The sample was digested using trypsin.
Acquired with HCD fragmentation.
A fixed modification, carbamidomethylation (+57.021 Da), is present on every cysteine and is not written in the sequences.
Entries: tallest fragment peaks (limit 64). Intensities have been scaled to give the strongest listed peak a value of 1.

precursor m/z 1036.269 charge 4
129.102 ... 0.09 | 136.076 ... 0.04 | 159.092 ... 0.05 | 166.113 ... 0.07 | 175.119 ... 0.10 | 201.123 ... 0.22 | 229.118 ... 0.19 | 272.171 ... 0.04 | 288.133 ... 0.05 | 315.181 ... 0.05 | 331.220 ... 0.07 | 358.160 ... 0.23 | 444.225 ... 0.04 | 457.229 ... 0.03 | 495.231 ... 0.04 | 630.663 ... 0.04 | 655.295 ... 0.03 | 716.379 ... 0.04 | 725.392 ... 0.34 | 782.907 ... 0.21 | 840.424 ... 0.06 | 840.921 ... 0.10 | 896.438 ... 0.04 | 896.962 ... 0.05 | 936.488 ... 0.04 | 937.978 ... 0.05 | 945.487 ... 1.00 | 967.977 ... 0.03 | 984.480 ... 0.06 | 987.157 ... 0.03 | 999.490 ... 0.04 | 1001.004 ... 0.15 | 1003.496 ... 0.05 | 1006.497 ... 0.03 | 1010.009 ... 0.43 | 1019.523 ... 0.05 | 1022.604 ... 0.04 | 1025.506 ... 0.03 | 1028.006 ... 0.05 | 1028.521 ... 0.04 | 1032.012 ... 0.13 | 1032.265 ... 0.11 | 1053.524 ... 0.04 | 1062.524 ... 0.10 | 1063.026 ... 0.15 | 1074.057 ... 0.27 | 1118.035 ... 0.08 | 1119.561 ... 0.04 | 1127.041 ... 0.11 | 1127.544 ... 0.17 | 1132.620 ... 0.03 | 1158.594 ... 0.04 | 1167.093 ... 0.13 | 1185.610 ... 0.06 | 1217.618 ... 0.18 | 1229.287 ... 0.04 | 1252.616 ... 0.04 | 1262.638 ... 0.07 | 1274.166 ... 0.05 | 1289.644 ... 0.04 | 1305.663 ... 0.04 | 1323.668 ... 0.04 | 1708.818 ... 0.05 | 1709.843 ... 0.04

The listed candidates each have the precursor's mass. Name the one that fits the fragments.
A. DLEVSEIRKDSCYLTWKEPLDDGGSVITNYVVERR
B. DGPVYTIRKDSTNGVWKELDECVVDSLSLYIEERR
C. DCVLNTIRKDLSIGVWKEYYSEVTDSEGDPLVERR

Best fit: A

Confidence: 99%
Explained peaks: 136.076 is Y immonium | 159.092 is W immonium | 166.113 is y2^2 | 175.119 is y1 | 201.123 is a2 | 229.118 is b2 | 288.133 is int. TW | 315.181 is int. WK | 331.220 is y2 | 358.160 is b3 | 444.225 is int. WKE | 457.229 is b4 | 630.663 is y17^3 | 655.295 is b6-H2O | 716.379 is y19^3 | 725.392 is y13^2 | 782.907 is y14^2 | 840.424 is y15^2 | 840.921 is y15^2 isotope | 896.438 is b15-H2O^2 | 896.962 is y16^2 | 936.488 is y17-H2O^2 | 945.487 is y17^2 | 1001.004 is y18-H2O^2 | 1010.009 is y18^2 | 1019.523 is y8-NH3 | 1032.012 is precursor-NH3^4 | 1032.265 is precursor-NH3^4 isotope | 1053.524 is b17-H2O^2 | 1062.524 is b17^2 | 1063.026 is b17^2 isotope | 1074.057 is y19^2 | 1118.035 is b18-H2O^2 | 1119.561 is y28^3 | 1127.041 is b18^2 | 1127.544 is b18^2 isotope | 1158.594 is y20-NH3^2 | 1167.093 is y20^2 | 1185.610 is b10 | 1217.618 is y21^2 | 1229.287 is y31^3 | 1274.166 is y22^2 | 1708.818 is b14